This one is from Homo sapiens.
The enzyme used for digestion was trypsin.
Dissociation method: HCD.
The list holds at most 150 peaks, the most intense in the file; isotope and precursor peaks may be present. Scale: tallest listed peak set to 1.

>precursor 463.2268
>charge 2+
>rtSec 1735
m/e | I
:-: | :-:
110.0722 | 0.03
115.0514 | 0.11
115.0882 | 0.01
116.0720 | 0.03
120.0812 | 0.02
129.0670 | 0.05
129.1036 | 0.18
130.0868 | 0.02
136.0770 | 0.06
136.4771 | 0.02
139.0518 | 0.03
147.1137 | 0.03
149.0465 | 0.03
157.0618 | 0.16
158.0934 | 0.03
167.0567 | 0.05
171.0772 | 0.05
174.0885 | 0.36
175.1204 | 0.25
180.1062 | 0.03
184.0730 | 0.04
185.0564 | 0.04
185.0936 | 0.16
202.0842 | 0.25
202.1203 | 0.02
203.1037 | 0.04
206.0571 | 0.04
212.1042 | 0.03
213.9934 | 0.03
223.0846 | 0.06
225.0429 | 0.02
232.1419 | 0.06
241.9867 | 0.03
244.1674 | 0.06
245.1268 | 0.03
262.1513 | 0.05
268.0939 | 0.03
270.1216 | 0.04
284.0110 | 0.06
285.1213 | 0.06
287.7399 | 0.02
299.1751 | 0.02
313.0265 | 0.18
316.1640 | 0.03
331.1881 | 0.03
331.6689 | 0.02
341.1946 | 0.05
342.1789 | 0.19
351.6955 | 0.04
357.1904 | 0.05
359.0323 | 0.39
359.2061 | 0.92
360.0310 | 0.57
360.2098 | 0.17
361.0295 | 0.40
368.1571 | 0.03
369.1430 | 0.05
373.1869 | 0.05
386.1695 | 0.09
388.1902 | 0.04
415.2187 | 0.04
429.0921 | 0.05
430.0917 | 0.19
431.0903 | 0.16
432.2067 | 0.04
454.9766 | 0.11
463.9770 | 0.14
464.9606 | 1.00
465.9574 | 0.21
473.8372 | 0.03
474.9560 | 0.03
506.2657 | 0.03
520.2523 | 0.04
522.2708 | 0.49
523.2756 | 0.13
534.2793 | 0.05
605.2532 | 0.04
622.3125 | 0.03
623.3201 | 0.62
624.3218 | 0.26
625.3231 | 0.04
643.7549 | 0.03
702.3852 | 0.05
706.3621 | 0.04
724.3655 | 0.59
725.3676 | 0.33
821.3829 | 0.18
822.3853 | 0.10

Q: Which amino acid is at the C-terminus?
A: Arginine (R)

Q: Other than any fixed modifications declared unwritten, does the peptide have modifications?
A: Yes, it carries oxidation on M6.

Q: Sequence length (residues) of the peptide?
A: A total of 8 residues.

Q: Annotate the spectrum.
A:
158.09,y(1)-17
174.09,a(2)
175.12,y(1)
184.07,b(2)-18
185.06,b(2)-17
202.08,b(2)
245.13,y(2)-17
262.15,y(2)
285.12,b(3)-18
386.17,b(4)-18
522.27,y(4)
523.28,y(4) M+1
623.32,y(5)
624.32,y(5) M+1
625.32,y(5) M+2
706.36,y(6)-18
724.37,y(6)
725.37,y(6) M+1

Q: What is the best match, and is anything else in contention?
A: NSTTIM[Oxidation]SR
Match confidence: 99%
Other possibilities: n/a